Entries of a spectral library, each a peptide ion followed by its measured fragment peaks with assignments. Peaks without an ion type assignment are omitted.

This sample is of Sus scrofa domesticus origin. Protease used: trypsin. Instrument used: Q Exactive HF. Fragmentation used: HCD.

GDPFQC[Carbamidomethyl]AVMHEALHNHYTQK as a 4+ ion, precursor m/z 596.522
927.438(14) [y7]
919.926(23) [y15++]
911.410(11) [y15-NH3++]
804.389(17) [y13++]
790.386(15) [y6]
754.857(23) [y12++]
689.334(25) [y11++]
676.331(12) [y5]
539.277(16) [y4]
503.573(10) [y12+++]
398.149(13) [int MHE]
376.219(18) [y3]
373.187(24) [int PFQ]
338.676(11) [y5++]
331.142(16) [int C[Carbamidomethyl]AV]
276.135(25) [int FQ]
258.144(18) [y2-NH3]
257.162(11) [y2-H2O]
245.129(28) [int PF]
232.075(11) [int C[Carbamidomethyl]A]
217.133(100) [int PF-CO]
173.056(24) [b2]
147.113(25) [y1]
145.061(23) [a2]
136.076(11) [Imm-Y]
130.086(16) [y1-NH3]
129.102(32) [y1-H2O]
120.081(57) [Imm-F]
110.072(80) [Imm-H]
101.071(16) [Imm-Q]
Probability correct: 0.99

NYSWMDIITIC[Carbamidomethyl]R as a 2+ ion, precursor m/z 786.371
1294.624(51) [y10]
1207.593(38) [y9]
1021.508(64) [y8]
890.472(65) [y7]
775.448(38) [y6]
662.365(41) [y5]
549.278(28) [y4]
278.113(43) [b2]
261.088(20) [b2-NH3]
250.118(100) [a2]
175.120(23) [y1]
159.092(36) [Imm-W]
136.076(49) [Imm-Y]
Probability correct: 0.99

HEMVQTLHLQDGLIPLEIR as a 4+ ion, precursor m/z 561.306
839.406(10) [b7]
751.872(9) [b13++]
695.333(57) [b12++]
666.817(20) [b11++]
627.381(100) [y5]
530.324(22) [y4]
488.736(31) [b8++]
417.246(10) [y3]
398.149(8) [b3]
314.195(31) [y5++]
288.202(41) [y2]
267.110(19) [b2]
243.136(9) [int LE]
239.113(10) [a2]
211.144(8) [int IP]
183.150(9) [int IP-CO]
175.119(18) [y1]
110.072(42) [Imm-H]
Probability correct: 0.99

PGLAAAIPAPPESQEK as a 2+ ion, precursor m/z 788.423
1095.568(6) [y10]
982.483(62) [y9]
814.392(100) [y7]
796.375(10) [y7-H2O]
668.286(8) [int PPESQE]
594.365(6) [b7]
566.366(6) [a7]
491.245(6) [y4]
481.277(55) [b6]
463.266(5) [b6-H2O]
453.281(21) [a6]
410.239(23) [b5]
382.244(11) [a5]
339.202(23) [b4]
327.204(4) [int LAAA]
324.154(5) [int PPE]
311.208(7) [a4]
268.165(22) [b3]
240.171(4) [a3]
169.097(4) [int PA]
155.081(16) [b2]
129.102(9) [y1-H2O]
Probability correct: 0.99

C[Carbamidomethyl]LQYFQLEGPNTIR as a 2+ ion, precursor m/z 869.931
1174.620(74) [y10]
1027.556(94) [y9]
899.493(51) [y8]
657.367(82) [y6]
402.179(100) [b3]
274.122(50) [b2]
246.127(83) [a2]
175.120(69) [y1]
Probability correct: 0.99